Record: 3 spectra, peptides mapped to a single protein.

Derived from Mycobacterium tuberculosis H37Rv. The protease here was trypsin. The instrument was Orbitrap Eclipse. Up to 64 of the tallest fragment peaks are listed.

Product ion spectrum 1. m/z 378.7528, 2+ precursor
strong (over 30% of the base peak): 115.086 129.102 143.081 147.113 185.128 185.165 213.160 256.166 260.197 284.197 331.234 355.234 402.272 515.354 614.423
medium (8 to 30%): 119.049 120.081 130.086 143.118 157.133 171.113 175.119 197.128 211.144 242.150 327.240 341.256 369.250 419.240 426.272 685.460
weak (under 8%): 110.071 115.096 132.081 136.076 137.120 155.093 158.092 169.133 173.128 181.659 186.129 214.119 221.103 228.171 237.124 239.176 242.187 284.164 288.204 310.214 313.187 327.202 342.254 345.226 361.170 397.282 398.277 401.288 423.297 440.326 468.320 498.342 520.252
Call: AAVLAAIK
Assignment confidence: 99%
Also possible: none found
Identified fragments:
115.09	a2
129.10	y1-H2O
130.09	y1-NH3
143.08	b2
143.12	internal AV-CO
147.11	y1
157.13	internal LA-CO
171.11	internal AV
185.13	internal LA
185.17	internal VL-CO
213.16	internal VL
242.15	b3
242.19	y2-H2O
256.17	internal LAA
260.20	y2
284.20	internal AVL
327.24	a4
331.23	y3
355.23	b4
369.25	internal LAAI
398.28	a5
402.27	y4
426.27	b5
515.35	y5
614.42	y6
685.46	y7

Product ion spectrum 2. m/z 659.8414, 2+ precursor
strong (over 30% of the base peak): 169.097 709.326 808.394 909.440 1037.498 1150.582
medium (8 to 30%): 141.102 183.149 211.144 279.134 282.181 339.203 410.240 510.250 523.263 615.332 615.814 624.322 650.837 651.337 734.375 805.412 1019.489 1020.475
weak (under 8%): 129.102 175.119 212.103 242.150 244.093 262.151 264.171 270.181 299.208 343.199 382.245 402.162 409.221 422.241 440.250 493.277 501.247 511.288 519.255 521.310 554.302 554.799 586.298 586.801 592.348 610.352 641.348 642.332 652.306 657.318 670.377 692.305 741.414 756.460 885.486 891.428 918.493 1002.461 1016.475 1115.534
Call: APIQTVGENFSR
Assignment confidence: 99%
Also possible: none found
Identified fragments:
141.10	a2
169.10	b2
175.12	y1
183.15	internal PI-CO
211.14	internal PI
242.15	internal IQ
244.09	internal EN
262.15	y2
264.17	b3-H2O
282.18	b3
339.20	internal PIQ
343.20	internal IQT
382.25	a4
409.22	y3
410.24	b4
440.25	internal PIQT
493.28	b5-H2O
510.25	y9-H2O^2+
511.29	b5
519.26	y9^2+
523.26	y4
592.35	b6-H2O
610.35	b6
615.81	y11-NH3^2+
624.32	y11^2+
650.84	precursor-H2O^2+
651.34	precursor-H2O^2+ 13C
652.31	y5
692.31	y6-NH3
709.33	y6
808.39	y7
891.43	y8-H2O
909.44	y8
1019.49	y9-H2O
1020.48	y9-NH3
1037.50	y9
1150.58	y10
Likely co-fragmented peptide: GTDQIAPLEM[Oxidation]TK (2+, m/z 660.33): b4 402.16, y6 734.38, y7 805.41, y8 918.49

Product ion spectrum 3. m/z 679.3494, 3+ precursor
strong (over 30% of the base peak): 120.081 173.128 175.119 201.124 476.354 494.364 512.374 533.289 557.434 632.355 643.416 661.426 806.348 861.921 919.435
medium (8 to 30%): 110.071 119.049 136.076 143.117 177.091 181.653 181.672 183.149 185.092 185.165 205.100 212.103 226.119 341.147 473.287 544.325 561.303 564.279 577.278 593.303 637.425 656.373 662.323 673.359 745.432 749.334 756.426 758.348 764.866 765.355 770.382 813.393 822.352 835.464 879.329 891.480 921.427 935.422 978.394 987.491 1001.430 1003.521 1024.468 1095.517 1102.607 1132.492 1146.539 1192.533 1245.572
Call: ISIPPHEEC[Carbamidomethyl]EVLVGLGMR
Assignment confidence: 99%
Also possible: none found
Identified fragments:
110.07	Imm-H
173.13	a2
175.12	y1
201.12	b2
533.29	y5
632.36	y6
764.87	y13^2+
813.39	y14^2+
861.92	y15^2+
1192.53	b10

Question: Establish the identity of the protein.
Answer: Manganese-exporting P-type ATPase (ctpC, P9WPT5).

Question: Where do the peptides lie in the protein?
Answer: AAVLAAIK (64-71), APIQTVGENFSR (322-333), ISIPPHEECEVLVGLGMR (463-480).

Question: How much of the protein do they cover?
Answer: Coverage by residue: 38 of 718 (5%).